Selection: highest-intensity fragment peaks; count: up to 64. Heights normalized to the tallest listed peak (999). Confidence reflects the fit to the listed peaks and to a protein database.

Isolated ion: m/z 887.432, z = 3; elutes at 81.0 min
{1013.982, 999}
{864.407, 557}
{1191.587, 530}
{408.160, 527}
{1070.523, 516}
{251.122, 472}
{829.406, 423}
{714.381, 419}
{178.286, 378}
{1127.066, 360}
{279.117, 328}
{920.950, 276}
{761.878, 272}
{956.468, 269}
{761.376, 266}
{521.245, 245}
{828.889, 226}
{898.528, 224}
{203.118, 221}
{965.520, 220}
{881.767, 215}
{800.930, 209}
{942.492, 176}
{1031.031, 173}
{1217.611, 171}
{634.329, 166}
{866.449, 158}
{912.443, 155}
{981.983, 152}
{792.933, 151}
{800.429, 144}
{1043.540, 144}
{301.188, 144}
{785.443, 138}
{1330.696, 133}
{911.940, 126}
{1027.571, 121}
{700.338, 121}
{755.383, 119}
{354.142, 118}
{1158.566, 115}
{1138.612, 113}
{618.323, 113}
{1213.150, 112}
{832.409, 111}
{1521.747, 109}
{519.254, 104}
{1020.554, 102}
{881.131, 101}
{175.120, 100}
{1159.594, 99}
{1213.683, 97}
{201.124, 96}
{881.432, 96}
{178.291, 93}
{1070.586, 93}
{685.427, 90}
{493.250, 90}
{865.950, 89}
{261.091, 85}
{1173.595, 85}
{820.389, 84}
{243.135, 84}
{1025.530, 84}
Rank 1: FMELIDALAQETADM[Oxidation]PLHVQTDR
Est. probability: 0.99
Modifications: oxidation on M15 | Chemical formula: C114H182N30O39S2 | Calculated mass: 2659.2622 Da | Share of listed intensity explained: 58% | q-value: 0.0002 | From protein: DNA helicase II (uvrD, P03018) | Species: Escherichia coli
Matched peaks:
y1+ 175.120
internal EL 243.135
a2+ 251.122
internal ME 261.091
b2+ 279.117
b3+ 408.160
a4+ 493.250
y4+ 519.254
b4+ 521.245
y5+ 618.323
b5+ 634.329
y12++ 700.338
y6+ 755.383
b7+ 820.389
y14++ 828.889
y15-CH4SO++ 832.409
y15++ 864.407
p-H2O+++ 881.432
p-H2O+++ M+1 881.767
y16-H2O++ 911.940
y16-NH3++ 912.443
y16++ 920.950
y17++ 956.468
y8+ 965.520
y18-CH4SO++ 981.983
y18++ 1013.982
y19++ 1070.523
y20++ 1127.066
y21-CH4SO++ 1159.594
y21++ 1191.587

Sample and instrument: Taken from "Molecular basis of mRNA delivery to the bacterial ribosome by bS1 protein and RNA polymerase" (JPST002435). Sample: Escherichia coli. Conditions of this sample: fraction: peptide SEC fraction 7. The digestion used trypsin. Spectra were acquired by HCD fragmentation; the instrument was Orbitrap Fusion Lumos.